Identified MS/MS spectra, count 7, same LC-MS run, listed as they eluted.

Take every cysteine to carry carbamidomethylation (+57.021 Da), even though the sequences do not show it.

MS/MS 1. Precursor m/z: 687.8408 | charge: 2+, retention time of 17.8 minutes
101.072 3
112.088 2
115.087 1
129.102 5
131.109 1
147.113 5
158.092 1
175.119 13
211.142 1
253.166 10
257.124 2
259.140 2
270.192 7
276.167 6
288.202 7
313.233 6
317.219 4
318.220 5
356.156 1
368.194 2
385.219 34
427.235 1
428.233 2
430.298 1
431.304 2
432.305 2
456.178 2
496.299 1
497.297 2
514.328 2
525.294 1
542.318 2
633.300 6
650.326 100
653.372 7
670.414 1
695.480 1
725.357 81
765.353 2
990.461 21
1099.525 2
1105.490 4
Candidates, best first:
  LRDPQDPYNTR: confident, 99%
Protein match: Endolytic murein transglycosylase (agmT, Q1CXZ8); Species: Myxococcus xanthus; Precursor neutral mass: 1373.667 Da
Explained peaks: imm. Q at 101.072; imm. R-NH3 at 112.088; y1-NH3 at 158.092; y1 at 175.119; b2-NH3 at 253.166; y2-NH3 at 259.140; b2 at 270.192; y2 at 276.167; b3-NH3 at 368.194; b3 at 385.219; y5-NH3 at 633.300; y5 at 650.326; b6 at 725.357; y6 at 765.353; y8 at 990.461; b9 at 1099.525; y9 at 1105.490

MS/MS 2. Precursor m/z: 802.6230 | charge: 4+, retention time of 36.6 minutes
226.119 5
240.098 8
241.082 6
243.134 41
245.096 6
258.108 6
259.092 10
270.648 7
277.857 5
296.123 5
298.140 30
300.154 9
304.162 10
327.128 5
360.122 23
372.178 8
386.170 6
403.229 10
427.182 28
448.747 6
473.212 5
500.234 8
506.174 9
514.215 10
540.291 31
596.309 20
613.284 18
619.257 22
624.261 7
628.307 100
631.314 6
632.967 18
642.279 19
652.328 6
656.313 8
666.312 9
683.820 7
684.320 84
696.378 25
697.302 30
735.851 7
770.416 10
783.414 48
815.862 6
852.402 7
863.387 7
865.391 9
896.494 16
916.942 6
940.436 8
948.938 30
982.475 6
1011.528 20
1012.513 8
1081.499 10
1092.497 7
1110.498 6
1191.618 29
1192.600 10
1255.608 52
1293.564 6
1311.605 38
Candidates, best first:
  LEEQQPKEEEAPAEESQPM[Oxidation]DLSGVHVER: confident, 99%
Protein match: AsmA family protein (MXAN_0182, Q1DFV8); Species: Myxococcus xanthus; Precursor neutral mass: 3206.463 Da
Explained peaks: internal QP at 226.119; internal EQ-H2O at 240.098; internal EE-H2O at 241.082; b2 at 243.134; internal PM[Oxidation] at 245.096; internal EQ at 258.108; internal EE at 259.092; y4++ at 270.648; internal EAP at 298.140; y2 at 304.162; internal PM[Oxidation]D at 360.122; b3 at 372.178; internal EQQ at 386.170; y3 at 403.229; internal EEAP at 427.182; y8++ at 448.747; b4 at 500.234; internal PAEES at 514.215; y4 at 540.291; y11-CH4SO++ at 596.309; internal PKEEE at 613.284; y11++ at 628.307; y17+++ at 632.967; b11++ at 656.313; y12-NH3++ at 683.820; internal PKEEEA at 684.320; y6 at 696.378; y13++ at 735.851; y7 at 783.414; y8 at 896.494; y17-CH4SO++ at 916.942; y17-NH3++ at 940.436; y17++ at 948.938; b8 at 982.475; y9 at 1011.528; y11-CH4SO at 1191.618; y11 at 1255.608; b11 at 1311.605

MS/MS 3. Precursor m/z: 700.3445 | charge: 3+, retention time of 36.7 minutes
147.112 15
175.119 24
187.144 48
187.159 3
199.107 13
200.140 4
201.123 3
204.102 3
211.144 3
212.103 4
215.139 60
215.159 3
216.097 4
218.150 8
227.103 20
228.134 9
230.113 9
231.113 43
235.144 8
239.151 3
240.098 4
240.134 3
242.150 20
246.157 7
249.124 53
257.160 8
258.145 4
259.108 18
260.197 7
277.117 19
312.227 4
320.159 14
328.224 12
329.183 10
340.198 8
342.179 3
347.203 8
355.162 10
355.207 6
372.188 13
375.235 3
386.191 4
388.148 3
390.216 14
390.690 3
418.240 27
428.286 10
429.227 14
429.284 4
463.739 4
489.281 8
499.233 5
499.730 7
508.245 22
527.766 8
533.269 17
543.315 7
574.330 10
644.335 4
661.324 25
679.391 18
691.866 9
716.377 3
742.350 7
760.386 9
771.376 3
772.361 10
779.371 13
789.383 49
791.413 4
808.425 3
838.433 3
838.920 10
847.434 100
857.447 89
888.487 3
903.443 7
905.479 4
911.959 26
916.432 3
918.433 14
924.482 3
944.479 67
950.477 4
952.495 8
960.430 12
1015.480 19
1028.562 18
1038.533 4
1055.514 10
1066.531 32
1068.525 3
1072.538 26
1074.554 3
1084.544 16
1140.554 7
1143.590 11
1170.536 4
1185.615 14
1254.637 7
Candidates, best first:
  EFEPTRPLNPEQQDATAR: confident, 99%
Protein match: DNA helicase (MXAN_5972, Q1CZR6); Species: Myxococcus xanthus; Precursor neutral mass: 2098.012 Da
Explained peaks: y1 at 175.119; y2 at 246.157; a2 at 249.124; b2-H2O at 259.108; b2 at 277.117; y3 at 347.203; internal PEQ at 355.162; internal PTR at 355.207; y7-H2O++ at 386.191; b3-H2O at 388.148; y4 at 418.240; y9-H2O++ at 499.233; y9-NH3++ at 499.730; y9++ at 508.245; y5 at 533.269; y6 at 661.324; internal PTRPLN at 679.391; b6-H2O at 742.350; y7-H2O at 771.376; y7-NH3 at 772.361; y7 at 789.383; y15-H2O++ at 838.433; y15-NH3++ at 838.920; y15++ at 847.434; y16-NH3++ at 903.443; y16++ at 911.959; y8 at 918.433; b8-H2O at 952.495; y9 at 1015.480; b9-H2O at 1066.531; b9 at 1084.544
Likely interfering peptide: KQDPNEVISEIK (2+, m/z 700.37): y1 at 147.112; b2 at 257.160; y2 at 260.197; b3 at 372.188; b8 at 924.482; y9 at 1028.562; b10 at 1140.554; y10 at 1143.590

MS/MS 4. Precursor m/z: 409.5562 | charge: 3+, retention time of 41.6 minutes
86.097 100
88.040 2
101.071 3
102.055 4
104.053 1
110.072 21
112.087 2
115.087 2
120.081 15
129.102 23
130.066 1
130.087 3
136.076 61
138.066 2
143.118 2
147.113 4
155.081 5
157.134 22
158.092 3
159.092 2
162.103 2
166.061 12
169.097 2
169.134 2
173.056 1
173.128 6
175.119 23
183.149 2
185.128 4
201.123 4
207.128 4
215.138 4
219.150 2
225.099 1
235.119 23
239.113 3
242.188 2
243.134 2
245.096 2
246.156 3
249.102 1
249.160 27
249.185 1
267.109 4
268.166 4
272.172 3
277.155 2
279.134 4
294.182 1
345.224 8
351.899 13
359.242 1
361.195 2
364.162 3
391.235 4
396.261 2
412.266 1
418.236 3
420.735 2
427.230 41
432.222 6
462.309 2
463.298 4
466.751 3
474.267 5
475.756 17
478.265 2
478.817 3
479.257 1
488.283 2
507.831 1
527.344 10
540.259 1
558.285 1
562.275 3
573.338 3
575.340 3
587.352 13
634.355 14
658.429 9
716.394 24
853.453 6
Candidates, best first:
  LYPHELEGLR: confident, 99%
Protein match: GAF domain protein (MXAN_6298, Q1CYV0); Species: Myxococcus xanthus; Precursor neutral mass: 1225.647 Da
Explained peaks: imm. L/I at 86.097; imm. E at 102.055; imm. H at 110.072; imm. R-NH3 at 112.087; imm. Y at 136.076; y1-NH3 at 158.092; y1 at 175.119; internal EL-CO at 215.138; internal PH at 235.119; internal HE-CO at 239.113; internal EL at 243.134; a2 at 249.160; internal HE at 267.109; b2 at 277.155; y5++ at 294.182; y3 at 345.224; internal PHE at 364.162; y7++ at 427.230; y8-H2O++ at 466.751; y4 at 474.267; y8++ at 475.756; y5 at 587.352; y6 at 716.394; y7 at 853.453

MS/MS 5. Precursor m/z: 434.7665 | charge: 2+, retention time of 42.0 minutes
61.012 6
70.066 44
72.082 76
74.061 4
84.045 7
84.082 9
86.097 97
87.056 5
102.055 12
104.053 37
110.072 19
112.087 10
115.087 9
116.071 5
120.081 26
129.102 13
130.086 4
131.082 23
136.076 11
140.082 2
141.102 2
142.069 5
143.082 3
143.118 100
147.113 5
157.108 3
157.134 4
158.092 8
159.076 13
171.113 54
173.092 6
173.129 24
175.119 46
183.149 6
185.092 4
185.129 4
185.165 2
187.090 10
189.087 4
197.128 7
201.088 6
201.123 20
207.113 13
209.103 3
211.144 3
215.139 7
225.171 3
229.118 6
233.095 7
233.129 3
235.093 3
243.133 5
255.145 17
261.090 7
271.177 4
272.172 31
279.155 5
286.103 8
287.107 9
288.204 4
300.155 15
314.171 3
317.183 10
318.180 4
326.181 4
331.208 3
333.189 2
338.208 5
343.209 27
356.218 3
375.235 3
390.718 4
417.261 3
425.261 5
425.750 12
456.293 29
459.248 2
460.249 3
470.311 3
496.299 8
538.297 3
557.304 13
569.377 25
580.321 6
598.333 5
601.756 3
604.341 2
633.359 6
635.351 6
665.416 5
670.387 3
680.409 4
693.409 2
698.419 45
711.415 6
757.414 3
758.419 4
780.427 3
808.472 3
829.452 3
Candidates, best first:
  AVELLAPR: confident, 99%
Protein match: WD domain G-beta repeat/PBS lyase HEAT-like repeat protein (MXAN_0142, Q1DFZ8); Species: Myxococcus xanthus; Precursor neutral mass: 867.518 Da
Explained peaks: imm. P at 70.066; imm. V at 72.082; imm. E-H2O at 84.045; imm. L/I at 86.097; imm. E at 102.055; imm. R-NH3 at 112.087; a2 at 143.118; y1-H2O at 157.108; internal LA-CO at 157.134; y1-NH3 at 158.092; b2 at 171.113; y1 at 175.119; internal LA at 185.129; internal VE-CO at 201.123; internal EL-CO at 215.139; internal VE at 229.118; internal EL at 243.133; y2-NH3 at 255.145; y2 at 272.172; b3 at 300.155; y3-NH3 at 326.181; internal ELL-H2O at 338.208; y3 at 343.209; internal ELL at 356.218; y4 at 456.293; y5 at 569.377; y6-H2O at 680.409; y6 at 698.419

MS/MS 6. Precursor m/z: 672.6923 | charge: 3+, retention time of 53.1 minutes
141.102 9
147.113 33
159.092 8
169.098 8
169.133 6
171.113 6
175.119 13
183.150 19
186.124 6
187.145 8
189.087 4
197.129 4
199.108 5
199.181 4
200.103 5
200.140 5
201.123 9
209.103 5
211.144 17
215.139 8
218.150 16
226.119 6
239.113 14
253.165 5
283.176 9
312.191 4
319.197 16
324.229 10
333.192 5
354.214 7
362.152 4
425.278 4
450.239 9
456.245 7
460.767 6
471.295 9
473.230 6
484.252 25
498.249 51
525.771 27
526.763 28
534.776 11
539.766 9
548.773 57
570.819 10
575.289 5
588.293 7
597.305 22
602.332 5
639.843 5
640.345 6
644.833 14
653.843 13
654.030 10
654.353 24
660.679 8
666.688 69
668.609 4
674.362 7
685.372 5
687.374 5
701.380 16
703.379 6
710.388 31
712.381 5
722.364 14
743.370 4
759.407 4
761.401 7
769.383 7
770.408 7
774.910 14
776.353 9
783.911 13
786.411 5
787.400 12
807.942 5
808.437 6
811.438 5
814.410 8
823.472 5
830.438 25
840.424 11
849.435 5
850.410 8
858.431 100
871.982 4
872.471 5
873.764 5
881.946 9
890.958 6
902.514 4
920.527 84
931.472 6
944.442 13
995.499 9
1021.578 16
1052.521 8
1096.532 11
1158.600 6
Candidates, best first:
  LRAEESTAHTPIIFMTAK: confident, 99%
Protein match: Response regulator (MXAN_7364, Q1CVV1); Species: Myxococcus xanthus; Precursor neutral mass: 2015.055 Da
Explained peaks: y1 at 147.113; internal TP-CO at 171.113; internal PI-CO at 183.150; internal ST at 189.087; internal TP at 199.108; y2-H2O at 200.140; y2-NH3 at 201.123; internal AH at 209.103; internal PI at 211.144; y2 at 218.150; internal HT at 239.113; b2-NH3 at 253.165; internal TPI at 312.191; y3 at 319.197; internal PII at 324.229; internal TPII at 425.278; y4 at 450.239; y8++ at 460.767; internal PIIF at 471.295; b9++ at 498.249; b10-H2O++ at 539.766; b10++ at 548.773; y10-H2O++ at 570.819; b11-H2O++ at 588.293; y5 at 597.305; b12-H2O++ at 644.833; b12++ at 653.843; precursor-H2O+++ at 666.688; b13-H2O++ at 701.380; y6 at 710.388; b7-H2O at 769.383; b14-H2O++ at 774.910; b14++ at 783.911; b7 at 787.400; y7 at 823.472; a8 at 830.438; b8-H2O at 840.424; b15++ at 849.435; b8 at 858.431; b16-H2O++ at 890.958; y8-H2O at 902.514; y8 at 920.527; b9 at 995.499; y9 at 1021.578; b10 at 1096.532

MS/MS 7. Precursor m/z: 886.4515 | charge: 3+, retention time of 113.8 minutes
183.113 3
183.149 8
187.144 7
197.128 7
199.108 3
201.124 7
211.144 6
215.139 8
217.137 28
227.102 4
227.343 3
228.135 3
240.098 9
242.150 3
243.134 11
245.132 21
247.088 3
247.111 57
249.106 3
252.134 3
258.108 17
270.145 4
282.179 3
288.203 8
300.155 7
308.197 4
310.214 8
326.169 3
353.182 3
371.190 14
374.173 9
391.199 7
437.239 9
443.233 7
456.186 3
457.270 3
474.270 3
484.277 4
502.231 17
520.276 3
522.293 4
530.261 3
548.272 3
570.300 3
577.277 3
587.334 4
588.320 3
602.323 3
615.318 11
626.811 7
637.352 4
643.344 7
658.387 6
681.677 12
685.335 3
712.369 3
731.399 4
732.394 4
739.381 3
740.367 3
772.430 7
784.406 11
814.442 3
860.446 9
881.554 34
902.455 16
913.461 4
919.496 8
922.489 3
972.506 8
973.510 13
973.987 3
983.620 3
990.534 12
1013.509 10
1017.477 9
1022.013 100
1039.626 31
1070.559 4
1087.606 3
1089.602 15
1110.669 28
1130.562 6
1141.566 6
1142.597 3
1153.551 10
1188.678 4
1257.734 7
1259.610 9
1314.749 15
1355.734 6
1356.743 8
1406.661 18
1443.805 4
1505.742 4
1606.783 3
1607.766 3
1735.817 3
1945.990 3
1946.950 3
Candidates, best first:
  MLEQLPPLETVFEIDYHQLADR: confident, 99%
Protein match: Response regulator (MXAN_2050, Q1DAP4); Species: Myxococcus xanthus; Precursor neutral mass: 2656.333 Da
Explained peaks: a2 at 217.137; b2 at 245.132; internal LAD at 300.155; internal LPP at 308.197; internal LEQ-H2O at 353.182; internal LEQ at 371.190; b3 at 374.173; internal PPLE at 437.239; y4 at 474.270; internal LEQL at 484.277; b4 at 502.231; y5 at 602.323; b5 at 615.318; internal PPLETV at 637.352; b6 at 712.369; y6 at 739.381; y7 at 902.455; b8 at 922.489; y17-NH3++ at 1013.509; y8 at 1017.477; y17++ at 1022.013; y9 at 1130.562; y19++ at 1142.597; y10 at 1259.610; y11 at 1406.661; y12 at 1505.742; y13 at 1606.783; y14 at 1735.817; y16 at 1945.990
Likely interfering peptide: LTLEGFAGTPAAVAALLR (2+, m/z 886.01): b2 at 215.139; y2 at 288.203; b7 at 732.394; y9 at 881.554; y11 at 1039.626; y12 at 1110.669; y13 at 1257.734; y14 at 1314.749; y15 at 1443.805

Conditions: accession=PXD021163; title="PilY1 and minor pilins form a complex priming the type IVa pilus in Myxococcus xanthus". The sample material stems from Myxococcus xanthus DK 1622. Experimental condition: strain: DK1622 derivative. Peptides were produced with trypsin as the protease. Instrument of acquisition: Q Exactive.